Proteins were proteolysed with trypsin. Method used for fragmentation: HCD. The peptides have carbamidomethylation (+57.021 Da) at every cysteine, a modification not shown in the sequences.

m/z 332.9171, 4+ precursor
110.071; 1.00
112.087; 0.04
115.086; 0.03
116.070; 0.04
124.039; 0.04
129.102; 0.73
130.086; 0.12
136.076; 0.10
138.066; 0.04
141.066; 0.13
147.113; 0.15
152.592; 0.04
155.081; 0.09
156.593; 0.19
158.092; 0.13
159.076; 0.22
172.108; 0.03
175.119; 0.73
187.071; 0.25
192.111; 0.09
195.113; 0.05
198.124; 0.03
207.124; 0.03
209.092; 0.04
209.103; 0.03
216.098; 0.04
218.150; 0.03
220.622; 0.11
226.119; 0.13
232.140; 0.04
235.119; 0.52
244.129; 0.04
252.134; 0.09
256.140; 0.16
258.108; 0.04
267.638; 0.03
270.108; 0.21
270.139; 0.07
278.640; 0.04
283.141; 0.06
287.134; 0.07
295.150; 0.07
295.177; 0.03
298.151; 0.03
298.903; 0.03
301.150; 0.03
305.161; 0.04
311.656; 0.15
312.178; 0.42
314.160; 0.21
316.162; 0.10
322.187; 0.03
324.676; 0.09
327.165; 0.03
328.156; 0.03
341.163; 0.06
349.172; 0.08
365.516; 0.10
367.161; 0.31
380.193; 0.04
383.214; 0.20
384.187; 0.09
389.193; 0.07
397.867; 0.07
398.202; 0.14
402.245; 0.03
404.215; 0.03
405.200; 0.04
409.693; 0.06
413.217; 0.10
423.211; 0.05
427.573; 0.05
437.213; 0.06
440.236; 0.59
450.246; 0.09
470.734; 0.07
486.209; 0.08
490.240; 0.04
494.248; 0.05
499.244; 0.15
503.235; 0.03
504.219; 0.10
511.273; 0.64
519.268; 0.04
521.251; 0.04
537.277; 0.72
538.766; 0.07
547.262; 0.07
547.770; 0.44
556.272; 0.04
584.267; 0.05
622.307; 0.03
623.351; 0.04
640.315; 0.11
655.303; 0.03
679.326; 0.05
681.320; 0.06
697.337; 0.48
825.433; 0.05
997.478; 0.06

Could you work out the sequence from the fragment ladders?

With m/z 332.9171 and charge 4+, the precursor has a neutral mass of 1327.639 Da.

y ladder from the C-terminus, baseline water + proton = 19.018:
y1 175.119: +156.101 = R
y2 312.178: +137.059 = H
y3 383.214: +71.036 = A
y4 440.236: +57.022 = G
y5 511.273: +71.037 = A
y6 640.315: +129.042 = E
y7 697.337: +57.022 = G
y8 825.433: +128.096 = K
y10 997.478: +172.045 = a gap that fits D + G (order open)
Last y -> MH+ (whole peptide): 331.17 = residues left unassigned

b series, reading in from the N-terminus, initial value a proton (1.007):
b2 235.119: +234.112 = a gap that fits A + Y, or F + S, or H + P (order open)
b4 389.193: +154.074 = a gap that fits G + P (order open)
b5 504.219: +115.026 = D

Across the two ladders, b 235.119 to the complement of y 997.478: 97.06 = P
Across the two ladders, b 389.193 to the complement of y 997.478: 57.02 = G

Combined: [234.112 Da]PGDKGEAGAHR. These steps give only the mass of each gap.

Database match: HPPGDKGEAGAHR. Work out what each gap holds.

- HP: calculated 234.112, observed 234.112
The peptide's calculated mass is 1327.638 Da.

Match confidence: 0.99
Fragment matches: 175.119 y1 | 312.178 y2 | 156.593 y2 2+ | 383.214 y3 | 192.111 y3 2+ | 440.236 y4 | 220.622 y4 2+ | 511.273 y5 | 256.140 y5 2+ | 640.315 y6 | 697.337 y7 | 349.172 y7 2+ | 825.433 y8 | 413.217 y8 2+ | 470.734 y9 2+ | 314.160 y9 3+ | 997.478 y10 | 499.244 y10 2+ | 547.770 y11 2+ | 365.516 y11 3+ | 397.867 y12 3+ | 235.119 b2 | 389.193 b4 | 504.219 b5 | 409.693 b8 2+ | 158.092 y1-NH3 | 295.150 y2-NH3 | 423.211 y4-NH3 | 494.248 y5-NH3 | 622.307 y6-H2O | 311.656 y6-H2O 2+ | 679.326 y7-H2O | 404.215 y8-H2O 2+ | 490.240 y10-H2O 2+ | 538.766 y11-H2O 2+ | 486.209 b5-H2O | 207.124 a2 | 155.081 internal-PG | 159.076 internal-GE-CO | 187.071 internal-GE | 195.113 internal-PP | 209.103 internal-AH | 244.129 internal-DK | 252.134 internal-PPG | 258.108 internal-GEA | 270.108 internal-PGD | 301.150 internal-GDK | 367.161 internal-PPGD | 398.202 internal-PGDK | 584.267 internal-PGDKGE | 110.071 immonium H | 112.087 immonium R-NH3